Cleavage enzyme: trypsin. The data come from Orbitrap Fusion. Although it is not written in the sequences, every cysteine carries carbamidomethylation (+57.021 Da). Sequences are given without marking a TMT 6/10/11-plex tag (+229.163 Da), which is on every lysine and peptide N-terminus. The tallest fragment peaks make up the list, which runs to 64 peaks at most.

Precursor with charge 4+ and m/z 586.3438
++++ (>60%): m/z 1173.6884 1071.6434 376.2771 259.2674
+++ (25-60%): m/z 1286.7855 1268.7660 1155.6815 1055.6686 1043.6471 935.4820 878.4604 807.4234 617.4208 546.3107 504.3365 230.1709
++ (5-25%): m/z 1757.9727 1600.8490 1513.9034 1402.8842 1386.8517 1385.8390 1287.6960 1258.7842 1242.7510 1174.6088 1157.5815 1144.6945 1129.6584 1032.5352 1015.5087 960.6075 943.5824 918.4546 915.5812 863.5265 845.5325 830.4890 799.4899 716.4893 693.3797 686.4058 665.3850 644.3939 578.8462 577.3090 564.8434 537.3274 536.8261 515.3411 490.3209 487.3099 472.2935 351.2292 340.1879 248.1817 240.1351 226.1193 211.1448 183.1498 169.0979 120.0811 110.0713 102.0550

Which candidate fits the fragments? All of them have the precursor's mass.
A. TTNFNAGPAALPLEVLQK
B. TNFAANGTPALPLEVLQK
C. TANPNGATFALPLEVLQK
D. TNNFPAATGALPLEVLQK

Final answer: A, TTNFNAGPAALPLEVLQK. Matched b and y fragment ions: 14 for A, 8 for B, 9 for C and 8 for D.

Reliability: 0.99
Peak identities: 376.2771 y1 | 504.3365 y2 | 617.4208 y3 | 716.4893 y4 | 845.5325 y5 | 1055.6686 y7 | 546.3107 b3 | 693.3797 b4 | 807.4234 b5 | 878.4604 b6 | 935.4820 b7 | 1032.5352 b8 | 1174.6088 b10 | 1287.6960 b11 | 487.3099 y2-NH3 | 918.4546 b7-NH3 | 1015.5087 b8-NH3 | 1157.5815 b10-NH3 | 665.3850 a4 | 226.1193 int AGP | 240.1351 int PAA | 340.1879 int PLE | 102.0550 imm E | 120.0811 imm F | 230.1709 intact tag